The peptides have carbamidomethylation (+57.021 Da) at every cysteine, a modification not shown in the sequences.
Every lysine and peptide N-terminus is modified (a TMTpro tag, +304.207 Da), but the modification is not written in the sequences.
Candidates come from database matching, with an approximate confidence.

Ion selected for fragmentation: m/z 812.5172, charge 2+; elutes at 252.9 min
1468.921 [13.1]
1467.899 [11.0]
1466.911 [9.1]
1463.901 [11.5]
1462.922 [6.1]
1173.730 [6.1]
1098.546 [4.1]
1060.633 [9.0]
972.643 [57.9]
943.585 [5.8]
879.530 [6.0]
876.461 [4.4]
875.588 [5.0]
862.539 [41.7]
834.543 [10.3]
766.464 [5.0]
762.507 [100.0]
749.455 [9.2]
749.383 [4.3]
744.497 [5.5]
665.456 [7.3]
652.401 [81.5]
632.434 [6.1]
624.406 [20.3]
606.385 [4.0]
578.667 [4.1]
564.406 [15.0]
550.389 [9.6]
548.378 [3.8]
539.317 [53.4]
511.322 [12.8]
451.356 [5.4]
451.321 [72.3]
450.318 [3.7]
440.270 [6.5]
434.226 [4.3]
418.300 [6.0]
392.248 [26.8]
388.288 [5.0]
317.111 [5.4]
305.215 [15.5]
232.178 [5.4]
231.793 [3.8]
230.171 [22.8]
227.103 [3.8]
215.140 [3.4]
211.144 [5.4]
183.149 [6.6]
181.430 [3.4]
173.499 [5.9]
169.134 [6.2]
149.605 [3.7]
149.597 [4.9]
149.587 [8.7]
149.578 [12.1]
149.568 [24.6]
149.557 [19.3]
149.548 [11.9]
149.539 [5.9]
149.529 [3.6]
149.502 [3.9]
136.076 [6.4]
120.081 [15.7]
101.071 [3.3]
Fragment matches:
451.321 → y1 +K
564.406 → y2 +I
665.456 → y3 +T
762.507 → y4 +P
875.588 → y5 +L
972.643 → y6 +P
392.248 → b1 +S
539.317 → b2 +F
652.401 → b3 +L
749.455 → b4 +P
862.539 → b5 +L
1060.633 → b7 +PT
1173.730 → b8 +I
744.497 → y4-H2O
511.322 → a2
624.406 → a3
834.543 → a5
183.149 → internal LP-CO
211.144 → internal LP
215.140 → internal TI
120.081 → immonium F
305.215 → intact tag
Best hit: SFLPLPTIK
P(correct): 99%
Competing matches: none found
Modifications: only the fixed ones
Chemical formula: C66[13C]14H132N12[15N]4O18
Theoretical neutral mass: 1623.0257 Da
Share of listed intensity explained: 66%
Backbone bonds with an ion: 8 of 8
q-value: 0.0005
Termini: one end was not made by the enzyme

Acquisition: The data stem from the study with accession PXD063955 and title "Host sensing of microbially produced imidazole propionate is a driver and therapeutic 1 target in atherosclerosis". Sample species: Mus musculus. Peptides were produced with trypsin as the protease. MS2 spectra: HCD, acquired on Orbitrap Fusion.